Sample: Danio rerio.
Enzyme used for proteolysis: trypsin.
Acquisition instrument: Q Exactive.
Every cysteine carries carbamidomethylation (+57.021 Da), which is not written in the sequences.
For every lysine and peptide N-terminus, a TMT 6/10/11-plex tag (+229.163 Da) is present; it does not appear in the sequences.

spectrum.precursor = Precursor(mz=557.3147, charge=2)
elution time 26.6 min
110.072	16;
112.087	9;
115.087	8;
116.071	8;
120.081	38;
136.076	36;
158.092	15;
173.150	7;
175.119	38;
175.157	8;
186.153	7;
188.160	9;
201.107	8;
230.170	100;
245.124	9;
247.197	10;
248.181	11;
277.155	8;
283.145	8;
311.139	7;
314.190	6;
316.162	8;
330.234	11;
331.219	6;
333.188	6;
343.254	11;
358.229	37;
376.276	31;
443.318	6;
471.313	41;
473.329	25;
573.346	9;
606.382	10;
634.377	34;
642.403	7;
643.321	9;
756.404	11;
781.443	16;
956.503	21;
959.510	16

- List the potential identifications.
  1. QLYFASR	99%

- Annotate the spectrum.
  230.17 whole tag, 471.31 b2, 120.08 immonium F, 175.12 y1, 358.23 b1, 136.08 immonium Y, 634.38 b3, 781.44 b4, 158.09 y1-17, 330.23 a1, 756.40 y6, 606.38 a3, 112.09 immonium R-17, 245.12 y2-17, 643.32 y5, 316.16 y3-17, 283.15 internal YF-28, 277.16 internal LY, 311.14 internal YF, 333.19 y3, 443.32 a2

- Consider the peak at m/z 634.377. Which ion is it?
  It is b3 at m/z 634.377: the first 3 residues (QLY), charge 1+.

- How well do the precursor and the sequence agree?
  The theoretical value, m/z 557.3163, yields a relative error of -2.9 ppm.

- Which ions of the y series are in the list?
  y1, y3, y5 and y6.